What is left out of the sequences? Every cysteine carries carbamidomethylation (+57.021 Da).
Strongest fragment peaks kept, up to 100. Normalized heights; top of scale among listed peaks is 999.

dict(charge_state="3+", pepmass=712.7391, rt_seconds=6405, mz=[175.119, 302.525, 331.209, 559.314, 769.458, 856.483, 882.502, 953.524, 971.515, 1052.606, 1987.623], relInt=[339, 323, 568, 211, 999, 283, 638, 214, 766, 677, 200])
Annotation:
- 175.119: y1
- 331.209: y3
- 559.314: y5
- 769.458: y7
- 856.483: y8
- 971.515: y9
- 882.502: b8
- 1052.606: b10
Match: GAELREILLGIDSPLIDGVR, probability 0.90
Modified residues: none
Matched intensity: 86%
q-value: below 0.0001

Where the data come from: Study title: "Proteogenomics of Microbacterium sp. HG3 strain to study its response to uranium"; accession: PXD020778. Sample source (organism): Microbacterium sp. Sample details: strain: HG3. Protease used: trypsin. The experiment used Q Exactive HF as its mass spectrometer.